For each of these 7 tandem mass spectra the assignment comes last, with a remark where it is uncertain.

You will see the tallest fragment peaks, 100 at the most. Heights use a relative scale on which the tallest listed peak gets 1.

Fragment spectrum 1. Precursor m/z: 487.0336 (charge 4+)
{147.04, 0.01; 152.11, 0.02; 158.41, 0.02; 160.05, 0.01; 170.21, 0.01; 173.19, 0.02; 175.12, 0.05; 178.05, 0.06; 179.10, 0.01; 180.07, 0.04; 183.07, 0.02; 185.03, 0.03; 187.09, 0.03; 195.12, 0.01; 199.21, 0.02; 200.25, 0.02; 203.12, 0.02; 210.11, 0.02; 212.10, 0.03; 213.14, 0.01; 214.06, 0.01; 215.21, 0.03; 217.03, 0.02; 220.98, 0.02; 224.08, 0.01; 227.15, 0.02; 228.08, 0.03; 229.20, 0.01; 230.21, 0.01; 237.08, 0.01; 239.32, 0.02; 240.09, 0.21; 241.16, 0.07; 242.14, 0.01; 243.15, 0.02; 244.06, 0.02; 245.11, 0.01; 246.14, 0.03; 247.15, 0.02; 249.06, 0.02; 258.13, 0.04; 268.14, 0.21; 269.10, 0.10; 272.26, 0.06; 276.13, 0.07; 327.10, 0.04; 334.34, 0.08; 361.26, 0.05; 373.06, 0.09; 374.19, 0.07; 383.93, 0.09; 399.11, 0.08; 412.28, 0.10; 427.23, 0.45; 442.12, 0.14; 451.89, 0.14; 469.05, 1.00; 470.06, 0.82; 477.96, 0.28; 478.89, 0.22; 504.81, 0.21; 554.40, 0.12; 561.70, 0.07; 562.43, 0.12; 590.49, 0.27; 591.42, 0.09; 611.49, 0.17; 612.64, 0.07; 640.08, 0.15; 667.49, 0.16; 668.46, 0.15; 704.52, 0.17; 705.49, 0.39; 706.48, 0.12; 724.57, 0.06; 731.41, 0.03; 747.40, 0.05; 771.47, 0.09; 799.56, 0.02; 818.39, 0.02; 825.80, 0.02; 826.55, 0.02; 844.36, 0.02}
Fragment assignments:
- b2-NH3, 240.09
- y2-NH3, 243.15
- b7(2+), 383.93
- b8(2+), 412.28
- y11(3+), 427.23
- b5, 554.40
- y10(2+), 590.49
- y11(2+), 640.08
- b6, 667.49
Interpretation: KQPSILVGGTLKD[Carbamidomethyl]YQIK
Confidence: 0.55
Close rivals: KQPSILVGGTLK[Carbamidomethyl]DYQIK, probability 0.10; another sequence or form, probability 0.35
The doubt is over which residue is modified.

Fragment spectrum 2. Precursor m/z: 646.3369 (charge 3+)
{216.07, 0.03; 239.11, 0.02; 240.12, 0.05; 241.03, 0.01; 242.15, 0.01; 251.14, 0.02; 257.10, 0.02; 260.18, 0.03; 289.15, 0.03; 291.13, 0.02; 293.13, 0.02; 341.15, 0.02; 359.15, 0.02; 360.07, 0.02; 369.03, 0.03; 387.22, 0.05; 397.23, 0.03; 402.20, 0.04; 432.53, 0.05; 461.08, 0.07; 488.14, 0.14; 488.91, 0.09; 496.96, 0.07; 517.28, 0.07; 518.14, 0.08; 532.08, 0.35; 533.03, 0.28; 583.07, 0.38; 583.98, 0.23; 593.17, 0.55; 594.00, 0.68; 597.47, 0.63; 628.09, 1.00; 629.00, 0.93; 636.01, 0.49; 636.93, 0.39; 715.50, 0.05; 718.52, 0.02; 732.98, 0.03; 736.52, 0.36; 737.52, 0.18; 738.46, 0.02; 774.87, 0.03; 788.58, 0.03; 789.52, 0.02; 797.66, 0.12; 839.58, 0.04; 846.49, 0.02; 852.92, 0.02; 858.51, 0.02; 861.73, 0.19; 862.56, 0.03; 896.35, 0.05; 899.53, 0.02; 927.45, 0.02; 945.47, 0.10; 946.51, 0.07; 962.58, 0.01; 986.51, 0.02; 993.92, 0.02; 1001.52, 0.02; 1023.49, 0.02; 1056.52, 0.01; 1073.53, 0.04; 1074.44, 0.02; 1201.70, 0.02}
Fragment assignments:
- b2, 216.07
- y2, 260.18
- y3, 397.23
- y8-H2O(2+) or y8-NH3(2+), 488.14
- y8(2+), 496.96
- y13(3+), 532.08
- b6, 715.50
- y6-H2O, 718.52
- y12(2+), 732.98
- y6, 736.52
- y6 isotope, 737.52
- y13-H2O(2+), 788.58
- y13(2+), 797.66
- b14(2+), 839.58
- y14(2+), 861.73
- b8, 945.47
- b8 isotope, 946.51
- b9, 1073.53
- b9 isotope, 1074.44
Interpretation: SQKEEIS[Formyl]DQKPIEHIK
Confidence: 0.80
Close rivals: another sequence or form, probability 0.20

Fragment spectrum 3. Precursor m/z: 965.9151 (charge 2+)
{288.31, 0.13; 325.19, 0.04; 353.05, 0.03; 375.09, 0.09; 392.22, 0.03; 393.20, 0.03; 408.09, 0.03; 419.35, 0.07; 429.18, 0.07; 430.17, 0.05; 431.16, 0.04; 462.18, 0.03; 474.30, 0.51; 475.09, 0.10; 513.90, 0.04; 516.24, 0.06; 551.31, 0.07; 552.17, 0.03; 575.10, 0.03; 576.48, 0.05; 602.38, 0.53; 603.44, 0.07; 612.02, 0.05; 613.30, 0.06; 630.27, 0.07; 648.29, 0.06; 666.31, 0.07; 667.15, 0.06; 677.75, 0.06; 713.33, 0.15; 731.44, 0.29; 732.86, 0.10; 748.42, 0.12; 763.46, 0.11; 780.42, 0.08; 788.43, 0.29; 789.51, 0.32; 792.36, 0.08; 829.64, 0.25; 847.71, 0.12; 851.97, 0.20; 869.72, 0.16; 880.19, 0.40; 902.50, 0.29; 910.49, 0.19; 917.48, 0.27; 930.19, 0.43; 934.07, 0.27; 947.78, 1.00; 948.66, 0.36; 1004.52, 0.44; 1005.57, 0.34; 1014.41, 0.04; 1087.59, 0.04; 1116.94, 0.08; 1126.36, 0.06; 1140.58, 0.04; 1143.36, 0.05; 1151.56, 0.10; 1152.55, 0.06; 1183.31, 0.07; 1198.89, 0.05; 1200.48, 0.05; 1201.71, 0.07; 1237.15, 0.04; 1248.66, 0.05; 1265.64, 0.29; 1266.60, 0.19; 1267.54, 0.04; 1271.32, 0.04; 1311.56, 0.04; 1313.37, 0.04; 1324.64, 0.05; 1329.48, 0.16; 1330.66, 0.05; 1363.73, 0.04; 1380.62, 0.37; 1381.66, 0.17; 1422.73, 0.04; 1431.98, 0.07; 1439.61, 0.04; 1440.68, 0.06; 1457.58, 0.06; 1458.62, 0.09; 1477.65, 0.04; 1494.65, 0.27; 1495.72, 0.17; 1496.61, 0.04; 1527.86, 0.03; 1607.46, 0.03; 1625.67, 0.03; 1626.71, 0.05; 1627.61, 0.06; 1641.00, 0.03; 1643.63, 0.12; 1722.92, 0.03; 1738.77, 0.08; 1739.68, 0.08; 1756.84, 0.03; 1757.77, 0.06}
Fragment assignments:
- y2, 288.31
- b4-H2O, 419.35
- y3, 474.30
- b5, 551.31
- b5 isotope, 552.17
- y8(2+), 576.48
- y4, 602.38
- y4 isotope, 603.44
- b6-H2O, 648.29
- b6, 666.31
- y5-H2O, 713.33
- y5, 731.44
- b7, 780.42
- y12(2+), 829.64
- y13(2+), 880.19
- y6, 917.48
- y7, 1004.52
- y7 isotope, 1005.57
- b9, 1014.41
- y8, 1151.56
- y8 isotope, 1152.55
- b10, 1200.48
- y9-NH3, 1248.66
- y9, 1265.64
- y9 isotope, 1266.60
- b11-H2O, 1311.56
- b11, 1329.48
- b11 isotope, 1330.66
- y10, 1380.62
- y10 isotope, 1381.66
- b12-H2O, 1439.61
- b12, 1457.58
- y11-NH3, 1477.65
- y11, 1494.65
- y11 isotope, 1495.72
- b13-H2O, 1625.67
- b13-NH3, 1626.71
- b13, 1643.63
- b14-H2O, 1738.77
- b14, 1756.84
Interpretation: TATYNDNM[Oxidation]SE[Carbamidomethyl]EQWLR
Confidence: 0.50
Close rivals: TATYNDNM[Oxidation]SEE[Carbamidomethyl]QWLR, probability 0.25; another sequence or form, probability 0.25
The doubt is over which residue is modified.

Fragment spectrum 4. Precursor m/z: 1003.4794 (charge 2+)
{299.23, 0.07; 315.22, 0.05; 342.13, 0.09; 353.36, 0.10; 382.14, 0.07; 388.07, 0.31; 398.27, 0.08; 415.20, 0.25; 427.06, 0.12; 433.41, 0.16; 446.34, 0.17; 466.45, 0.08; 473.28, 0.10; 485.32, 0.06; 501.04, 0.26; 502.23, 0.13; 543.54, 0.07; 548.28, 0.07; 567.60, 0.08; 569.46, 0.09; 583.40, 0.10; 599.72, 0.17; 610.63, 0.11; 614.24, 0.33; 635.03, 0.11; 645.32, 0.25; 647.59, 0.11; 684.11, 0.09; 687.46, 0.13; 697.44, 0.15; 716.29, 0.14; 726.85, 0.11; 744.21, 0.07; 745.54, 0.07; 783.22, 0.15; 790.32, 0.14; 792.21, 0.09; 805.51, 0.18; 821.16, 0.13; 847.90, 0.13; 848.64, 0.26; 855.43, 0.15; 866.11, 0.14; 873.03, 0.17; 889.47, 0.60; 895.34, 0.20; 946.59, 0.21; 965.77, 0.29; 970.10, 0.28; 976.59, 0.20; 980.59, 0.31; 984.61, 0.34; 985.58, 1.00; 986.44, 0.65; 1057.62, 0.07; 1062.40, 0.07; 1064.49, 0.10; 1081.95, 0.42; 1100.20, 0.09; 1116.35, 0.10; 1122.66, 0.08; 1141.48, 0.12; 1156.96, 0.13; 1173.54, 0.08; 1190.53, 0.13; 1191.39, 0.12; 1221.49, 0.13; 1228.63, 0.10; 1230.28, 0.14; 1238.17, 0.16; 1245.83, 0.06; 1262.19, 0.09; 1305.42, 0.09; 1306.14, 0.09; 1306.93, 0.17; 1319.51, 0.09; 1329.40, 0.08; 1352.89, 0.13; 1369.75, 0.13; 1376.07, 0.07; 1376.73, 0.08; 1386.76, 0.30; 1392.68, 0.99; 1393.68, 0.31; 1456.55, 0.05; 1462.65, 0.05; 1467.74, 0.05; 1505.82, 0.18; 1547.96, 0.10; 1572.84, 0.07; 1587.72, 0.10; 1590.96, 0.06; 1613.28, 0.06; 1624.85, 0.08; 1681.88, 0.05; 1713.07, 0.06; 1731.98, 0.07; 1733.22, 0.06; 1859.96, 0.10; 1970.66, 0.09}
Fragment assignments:
- b3, 388.07
- y4, 446.34
- a4, 473.28
- b5, 614.24
- y8, 848.64
- y10-H2O, 1057.62
- b10-NH3, 1141.48
- y11-NH3, 1173.54
- y11, 1190.53
- y11 isotope, 1191.39
- y12, 1305.42
- b12-NH3, 1369.75
- b12, 1386.76
- y13, 1392.68
- y13 isotope, 1393.68
- b13-NH3, 1456.55
- y14, 1505.82
- b16-H2O, 1713.07
- b17, 1859.96
Interpretation: C[Carbamidomethyl]LNLISDS[Formyl]NINNSSVAEK
Confidence: 0.90
Explained intensity: 25%

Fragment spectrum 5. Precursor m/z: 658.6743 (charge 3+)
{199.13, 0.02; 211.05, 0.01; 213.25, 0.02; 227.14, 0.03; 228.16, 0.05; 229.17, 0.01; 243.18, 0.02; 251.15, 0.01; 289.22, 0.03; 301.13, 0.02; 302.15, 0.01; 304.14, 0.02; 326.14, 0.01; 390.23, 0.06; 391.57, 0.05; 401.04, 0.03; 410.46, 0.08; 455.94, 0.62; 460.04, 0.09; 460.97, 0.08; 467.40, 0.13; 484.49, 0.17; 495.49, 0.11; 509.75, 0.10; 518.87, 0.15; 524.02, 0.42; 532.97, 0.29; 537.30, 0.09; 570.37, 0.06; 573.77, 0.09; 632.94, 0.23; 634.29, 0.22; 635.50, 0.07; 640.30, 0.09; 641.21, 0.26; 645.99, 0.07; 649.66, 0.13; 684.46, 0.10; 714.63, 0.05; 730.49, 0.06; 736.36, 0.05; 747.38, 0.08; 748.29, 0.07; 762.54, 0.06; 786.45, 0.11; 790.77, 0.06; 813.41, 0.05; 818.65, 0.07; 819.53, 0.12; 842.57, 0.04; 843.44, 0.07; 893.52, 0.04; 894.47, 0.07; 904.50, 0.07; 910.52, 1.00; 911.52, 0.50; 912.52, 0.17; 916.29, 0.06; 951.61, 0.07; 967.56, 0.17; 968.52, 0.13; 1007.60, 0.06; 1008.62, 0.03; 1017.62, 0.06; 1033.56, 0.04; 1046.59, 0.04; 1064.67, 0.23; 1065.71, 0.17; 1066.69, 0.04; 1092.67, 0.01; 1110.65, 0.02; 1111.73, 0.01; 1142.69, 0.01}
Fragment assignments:
- y2, 289.22
- y3, 390.23
- y7(2+), 455.94
- b8-H2O(2+), 467.40
- b9-H2O(2+), 524.02
- b9(2+), 532.97
- y4, 537.30
- b11(2+), 645.99
- y5, 684.46
- b6, 736.36
- y12(2+), 762.54
- y6, 813.41
- b14(2+), 843.44
- y7-NH3, 893.52
- y7, 910.52
- y7 isotope, 911.52
- b8, 951.61
- b9-H2O, 1046.59
- b9, 1064.67
- b9 isotope, 1065.71
- y9, 1110.65
- y9 isotope, 1111.73
Interpretation: IHSIE[Carbamidomethyl]VQSLPEFFTNR
Confidence: 0.50
Close rivals: [Carbamidomethyl]-IHSIEVQSLPEFFTNR, probability 0.10; IH[Carbamidomethyl]SIEVQSLPEFFTNR, probability 0.10; another sequence or form, probability 0.30
The doubt is over which residue is modified.

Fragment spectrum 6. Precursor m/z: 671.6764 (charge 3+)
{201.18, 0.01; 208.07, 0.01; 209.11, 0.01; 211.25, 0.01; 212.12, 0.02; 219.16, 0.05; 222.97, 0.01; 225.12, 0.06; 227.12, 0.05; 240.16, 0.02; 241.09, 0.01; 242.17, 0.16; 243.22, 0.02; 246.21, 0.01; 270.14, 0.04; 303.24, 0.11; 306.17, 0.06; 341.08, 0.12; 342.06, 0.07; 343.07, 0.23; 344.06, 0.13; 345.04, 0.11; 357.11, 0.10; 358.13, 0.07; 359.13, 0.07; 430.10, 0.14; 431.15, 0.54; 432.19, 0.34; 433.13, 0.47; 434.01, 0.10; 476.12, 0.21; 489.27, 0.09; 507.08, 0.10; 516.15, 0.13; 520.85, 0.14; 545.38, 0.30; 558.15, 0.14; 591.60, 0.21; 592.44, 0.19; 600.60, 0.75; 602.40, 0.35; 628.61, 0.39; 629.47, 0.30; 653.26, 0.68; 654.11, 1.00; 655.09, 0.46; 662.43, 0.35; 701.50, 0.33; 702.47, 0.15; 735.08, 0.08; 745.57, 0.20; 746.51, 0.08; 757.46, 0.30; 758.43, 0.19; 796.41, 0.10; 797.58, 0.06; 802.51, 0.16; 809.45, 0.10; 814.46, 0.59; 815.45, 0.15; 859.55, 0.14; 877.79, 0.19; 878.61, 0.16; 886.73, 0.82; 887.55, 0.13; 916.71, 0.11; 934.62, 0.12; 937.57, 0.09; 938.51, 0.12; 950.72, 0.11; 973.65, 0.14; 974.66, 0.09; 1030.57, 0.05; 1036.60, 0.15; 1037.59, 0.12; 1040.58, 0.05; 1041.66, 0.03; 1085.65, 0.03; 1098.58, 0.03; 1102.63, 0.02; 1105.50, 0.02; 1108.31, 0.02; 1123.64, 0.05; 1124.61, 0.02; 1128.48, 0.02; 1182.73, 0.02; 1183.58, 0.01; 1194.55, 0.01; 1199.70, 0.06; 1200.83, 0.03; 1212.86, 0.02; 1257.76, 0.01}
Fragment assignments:
- b2-NH3, 225.12
- b2, 242.17
- y3, 303.24
- b8(2+), 520.85
- y5, 545.38
- y15(3+) or y11-H2O(2+), 591.60
- y11(2+), 600.60
- b12(2+), 735.08
- y7, 745.57
- y7 isotope, 746.51
- b6-H2O, 796.41
- b6-H2O isotope, 797.58
- b6, 814.46
- b6 isotope, 815.45
- y8, 859.55
- y15(2+), 886.73
- y16(2+), 950.72
- y9, 973.65
- y9 isotope, 974.66
- b8, 1040.58
- b8 isotope, 1041.66
- y10-NH3, 1085.65
- y10, 1102.63
- y11, 1199.70
- y11 isotope, 1200.83
Interpretation: IQKEEE[Carbamidomethyl]PENNTVIEGVK
Confidence: 0.35
Close rivals: IQKEE[Carbamidomethyl]EPENNTVIEGVK, probability 0.20; IQKE[Carbamidomethyl]EEPENNTVIEGVK, probability 0.15; another sequence or form, probability 0.30
The doubt is over which residue is modified.

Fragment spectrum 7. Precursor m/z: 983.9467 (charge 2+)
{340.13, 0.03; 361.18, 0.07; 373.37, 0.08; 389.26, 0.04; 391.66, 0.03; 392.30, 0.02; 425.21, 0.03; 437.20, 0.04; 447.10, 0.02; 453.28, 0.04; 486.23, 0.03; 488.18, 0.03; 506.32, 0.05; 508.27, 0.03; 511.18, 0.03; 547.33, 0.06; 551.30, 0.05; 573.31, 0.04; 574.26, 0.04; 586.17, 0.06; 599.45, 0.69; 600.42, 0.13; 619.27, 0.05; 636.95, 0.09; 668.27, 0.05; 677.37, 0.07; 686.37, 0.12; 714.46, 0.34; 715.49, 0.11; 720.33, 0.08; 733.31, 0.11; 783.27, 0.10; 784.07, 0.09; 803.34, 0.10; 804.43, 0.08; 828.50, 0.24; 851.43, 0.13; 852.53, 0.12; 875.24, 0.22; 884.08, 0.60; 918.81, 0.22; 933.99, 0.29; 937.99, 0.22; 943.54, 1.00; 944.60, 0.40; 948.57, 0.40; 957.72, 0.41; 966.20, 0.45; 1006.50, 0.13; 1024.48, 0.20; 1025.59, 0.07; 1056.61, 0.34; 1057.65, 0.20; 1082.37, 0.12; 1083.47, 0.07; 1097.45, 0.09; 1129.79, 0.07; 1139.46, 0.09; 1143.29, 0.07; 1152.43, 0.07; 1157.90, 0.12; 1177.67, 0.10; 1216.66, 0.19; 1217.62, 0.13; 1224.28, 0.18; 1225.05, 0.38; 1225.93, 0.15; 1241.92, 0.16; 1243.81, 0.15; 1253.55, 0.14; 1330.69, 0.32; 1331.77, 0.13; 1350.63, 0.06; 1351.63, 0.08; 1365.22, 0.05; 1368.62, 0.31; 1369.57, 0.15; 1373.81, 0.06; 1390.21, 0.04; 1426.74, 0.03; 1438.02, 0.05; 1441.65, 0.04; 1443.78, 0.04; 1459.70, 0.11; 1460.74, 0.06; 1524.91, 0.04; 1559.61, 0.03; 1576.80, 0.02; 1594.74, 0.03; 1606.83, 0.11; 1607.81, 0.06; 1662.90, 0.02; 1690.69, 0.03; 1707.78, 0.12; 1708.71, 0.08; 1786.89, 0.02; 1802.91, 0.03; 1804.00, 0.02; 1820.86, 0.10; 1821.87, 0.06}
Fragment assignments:
- b3, 361.18
- y3, 373.37
- b4, 508.27
- y5, 599.45
- y5 isotope, 600.42
- b5-H2O, 619.27
- y6, 714.46
- y6 isotope, 715.49
- b6-H2O, 733.31
- y7, 828.50
- y14(2+), 884.08
- y8, 943.54
- y8 isotope, 944.60
- b8-H2O, 1006.50
- b8, 1024.48
- b8 isotope, 1025.59
- y9, 1056.61
- y9 isotope, 1057.65
- b9, 1139.46
- y10, 1216.66
- y10 isotope, 1217.62
- b10, 1253.55
- y11, 1330.69
- y11 isotope, 1331.77
- b11-H2O, 1350.63
- b11-NH3, 1351.63
- b11, 1368.62
- b11 isotope, 1369.57
- y12-H2O, 1441.65
- y12, 1459.70
- y12 isotope, 1460.74
- b13-H2O, 1576.80
- b13, 1594.74
- y13, 1606.83
- y13 isotope, 1607.81
- b14-NH3, 1690.69
- b14, 1707.78
- b14 isotope, 1708.71
- b15-H2O, 1802.91
- b15-H2O isotope, 1804.00
- b15, 1820.86
- b15 isotope, 1821.87
Interpretation: SIC[Carbamidomethyl]FENC[Carbamidomethyl]LN[Deamidated]NDPEILK
Confidence: 0.99
Explained intensity: 55%

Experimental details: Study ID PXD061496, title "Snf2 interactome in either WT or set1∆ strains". Species sampled: Saccharomyces cerevisiae. The peptides come from proteins digested with trypsin. Acquired on Orbitrap Fusion. Low-resolution MS/MS; allow 0.5 m/z on fragment masses.